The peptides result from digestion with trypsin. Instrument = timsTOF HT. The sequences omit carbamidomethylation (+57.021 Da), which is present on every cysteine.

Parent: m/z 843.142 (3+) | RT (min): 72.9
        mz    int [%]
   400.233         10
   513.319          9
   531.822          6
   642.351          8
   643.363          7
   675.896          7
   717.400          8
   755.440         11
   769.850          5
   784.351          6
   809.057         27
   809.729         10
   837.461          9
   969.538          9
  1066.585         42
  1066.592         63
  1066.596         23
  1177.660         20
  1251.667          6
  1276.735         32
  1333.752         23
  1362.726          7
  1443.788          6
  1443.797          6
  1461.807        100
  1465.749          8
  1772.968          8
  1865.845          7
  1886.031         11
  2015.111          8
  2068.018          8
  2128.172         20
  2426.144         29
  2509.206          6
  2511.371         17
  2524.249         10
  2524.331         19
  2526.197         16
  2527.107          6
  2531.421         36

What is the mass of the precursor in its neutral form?
2526.404 Da, found by subtracting 1.00728 from the m/z and multiplying the difference by 3.

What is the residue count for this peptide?
A total of 22 residues.

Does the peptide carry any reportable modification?
None.

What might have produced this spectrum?
KLLEHTLQVDVGQPDVLELPQR (0.99)

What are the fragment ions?
y3 = 400.233 | y4 = 513.319 | b9^2+ = 531.822 | y5 = 642.351 | y6 = 755.440 | b15^2+ = 837.461 | y8 = 969.538 | y9 = 1066.592 | b10 = 1177.660 | y11 = 1251.667 | b11 = 1276.735 | b12 = 1333.752 | b13-18 = 1443.797 | b13 = 1461.807 | y13 = 1465.749 | b16 = 1772.968 | b17 = 1886.031 | b18 = 2015.111 | b19 = 2128.172

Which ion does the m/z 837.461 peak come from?
The peak at m/z 837.461 comes from b15^2+, that is, the first 15 residues (KLLEHTLQVDVGQPD), charge 2+.

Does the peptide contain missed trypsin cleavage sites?
1, namely after K1.